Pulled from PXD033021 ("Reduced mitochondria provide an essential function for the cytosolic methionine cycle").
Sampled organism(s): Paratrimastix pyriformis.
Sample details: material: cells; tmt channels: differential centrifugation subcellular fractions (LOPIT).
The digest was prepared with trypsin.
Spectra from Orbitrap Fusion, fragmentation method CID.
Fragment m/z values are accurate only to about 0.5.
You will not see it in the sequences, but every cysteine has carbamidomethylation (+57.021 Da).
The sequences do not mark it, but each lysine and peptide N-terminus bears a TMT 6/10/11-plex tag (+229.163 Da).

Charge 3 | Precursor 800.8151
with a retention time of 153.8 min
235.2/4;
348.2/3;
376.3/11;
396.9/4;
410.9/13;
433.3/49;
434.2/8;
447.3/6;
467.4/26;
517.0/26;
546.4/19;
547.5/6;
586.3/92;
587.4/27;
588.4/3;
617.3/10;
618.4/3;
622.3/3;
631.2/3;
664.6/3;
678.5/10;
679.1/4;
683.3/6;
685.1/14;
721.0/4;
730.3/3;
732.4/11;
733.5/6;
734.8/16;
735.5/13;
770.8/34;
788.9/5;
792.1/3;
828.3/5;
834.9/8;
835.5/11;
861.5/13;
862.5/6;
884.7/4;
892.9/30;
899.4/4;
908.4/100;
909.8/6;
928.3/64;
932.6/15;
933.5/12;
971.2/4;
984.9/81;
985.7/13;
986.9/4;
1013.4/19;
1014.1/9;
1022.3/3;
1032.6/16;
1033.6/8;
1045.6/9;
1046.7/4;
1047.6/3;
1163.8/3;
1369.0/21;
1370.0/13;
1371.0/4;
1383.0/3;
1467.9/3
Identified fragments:
mz,ion
376.3,y1+
433.3,y2+
546.4,y3+
617.3,y4+
732.4,y5+
861.5,y6+
932.6,y7+
1045.6,y8+
685.1,y11++
1467.9,y12+
908.4,y15++
586.3,b4+
683.3,b5+
410.9,b6++
467.4,b7++
1032.6,b8+
517.0,b8++
678.5,b11++
770.8,b13++
834.9,b14++
892.9,b15++
928.3,b16++
984.9,b17++
1013.4,b18++
734.8,y12++ or b12++
434.2,y2+ M+1
547.5,y3+ M+1
587.4,b4+ M+1
618.4,y4+ M+1
733.5,y5+ M+1
862.5,y6+ M+1
1033.6,b8+ M+1
1046.7,y8+ M+1
Hits: {"GLADPHLVPLLLAEDAIGK": "99%"}
Elemental formula: C105[13C]8H188N24[15N]2O30 | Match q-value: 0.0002 | Precursor neutral mass: 2399.423 Da | Residues the ladder does not order: G1-D4, P9-L11